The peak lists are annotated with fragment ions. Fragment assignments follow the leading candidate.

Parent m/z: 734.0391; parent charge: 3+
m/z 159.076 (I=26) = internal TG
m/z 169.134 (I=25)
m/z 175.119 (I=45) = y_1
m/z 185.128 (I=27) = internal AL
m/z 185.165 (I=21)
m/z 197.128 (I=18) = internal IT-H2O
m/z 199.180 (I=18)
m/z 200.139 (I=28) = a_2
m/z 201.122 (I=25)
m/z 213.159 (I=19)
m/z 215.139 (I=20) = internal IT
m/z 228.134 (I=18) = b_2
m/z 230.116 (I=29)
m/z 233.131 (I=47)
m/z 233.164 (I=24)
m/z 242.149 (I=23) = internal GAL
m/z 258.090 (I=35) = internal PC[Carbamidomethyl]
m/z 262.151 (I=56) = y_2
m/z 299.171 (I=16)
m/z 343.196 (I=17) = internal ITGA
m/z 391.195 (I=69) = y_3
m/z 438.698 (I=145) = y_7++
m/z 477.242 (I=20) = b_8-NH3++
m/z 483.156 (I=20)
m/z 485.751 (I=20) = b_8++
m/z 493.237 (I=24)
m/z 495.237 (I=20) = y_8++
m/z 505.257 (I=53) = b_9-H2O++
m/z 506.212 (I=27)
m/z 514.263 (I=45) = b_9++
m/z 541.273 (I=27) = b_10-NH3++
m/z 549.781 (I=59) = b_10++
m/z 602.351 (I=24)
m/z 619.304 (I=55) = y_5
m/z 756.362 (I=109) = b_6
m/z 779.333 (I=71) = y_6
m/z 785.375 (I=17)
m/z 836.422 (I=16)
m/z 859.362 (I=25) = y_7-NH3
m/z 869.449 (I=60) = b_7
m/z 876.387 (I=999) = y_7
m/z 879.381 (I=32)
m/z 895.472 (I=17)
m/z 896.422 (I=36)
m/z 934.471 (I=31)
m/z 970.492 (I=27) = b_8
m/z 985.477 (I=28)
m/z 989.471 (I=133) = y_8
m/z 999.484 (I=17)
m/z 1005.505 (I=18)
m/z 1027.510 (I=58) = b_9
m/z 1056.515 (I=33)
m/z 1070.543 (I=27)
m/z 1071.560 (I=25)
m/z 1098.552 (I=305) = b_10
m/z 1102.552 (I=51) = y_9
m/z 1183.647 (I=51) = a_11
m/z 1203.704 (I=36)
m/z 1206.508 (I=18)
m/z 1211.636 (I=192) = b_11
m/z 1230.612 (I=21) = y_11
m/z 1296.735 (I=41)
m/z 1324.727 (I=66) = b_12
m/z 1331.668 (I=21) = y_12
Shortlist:
- NIRENEITGALLPC[Carbamidomethyl]LDESR (confidence 99%)
Chemical formula: C91H154N28O33S
Calculated mass: 2199.0954 Da
Precursor error: +0.0 ppm
Matched intensity: 81%
Species: Homo sapiens
Observed mass: 2199.095 Da
Order not fixed by the main ion series: N1-I2, R3-E6, L15-D16

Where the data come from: Material from Homo sapiens was analysed. Recorded for this sample: material: high-grade serous ovarian tumour tissue; clinical group: high-grade serous ovarian cancer. Protein digestion was performed with trypsin. Note that fragmentation was by HCD.